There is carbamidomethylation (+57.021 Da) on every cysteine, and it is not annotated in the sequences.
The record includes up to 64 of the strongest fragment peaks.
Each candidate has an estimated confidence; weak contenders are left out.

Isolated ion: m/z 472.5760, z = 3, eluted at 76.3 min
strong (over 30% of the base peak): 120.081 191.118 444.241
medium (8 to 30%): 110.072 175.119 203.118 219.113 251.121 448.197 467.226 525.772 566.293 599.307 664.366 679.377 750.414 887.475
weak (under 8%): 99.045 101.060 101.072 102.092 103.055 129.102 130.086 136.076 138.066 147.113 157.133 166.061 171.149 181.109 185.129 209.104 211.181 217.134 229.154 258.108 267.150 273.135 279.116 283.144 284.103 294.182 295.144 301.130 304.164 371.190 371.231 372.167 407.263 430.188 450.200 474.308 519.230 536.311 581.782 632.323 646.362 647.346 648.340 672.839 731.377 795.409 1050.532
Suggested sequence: AFFYHALVYER
How sure: very high
PTMs: none
Protein match: Rpn-3 (WBGene00281597, A0A2A6CCR6)
Position in protein: 259-269
Peak assignments:
  120.081 imm F
  191.118 a2
  444.241 y7++
  750.414 y6
  599.307 y9++
  110.072 imm H
  679.377 y5
  887.475 y7
  219.113 b2
  467.226 y3
  566.293 y4
  525.772 y8++
  448.197 int. FYH
  175.119 y1
  136.076 imm Y
  301.130 int. YH
  672.839 y10++
  209.104 int. HA
  267.150 int. FF-CO
  295.144 int. FF
  1050.532 y8
  372.167 int. YHA
  273.135 int. YH-CO
  304.164 y2
  185.129 int. AL
  157.133 int. AL-CO
  181.109 int. HA-CO
  450.200 y3-NH3

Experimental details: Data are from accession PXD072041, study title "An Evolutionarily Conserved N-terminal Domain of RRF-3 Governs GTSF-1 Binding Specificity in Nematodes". Species in the dataset: Caenorhabditis briggsae and Pristionchus pacificus. Conditions of this sample: material: whole animals (gravid adults); genotype: wild type; treatment: IgG control (rabbit IgG); time: adult; extract: immunoprecipitation. The enzyme used for digestion was trypsin. Instrument = Q Exactive Plus; fragmentation = HCD.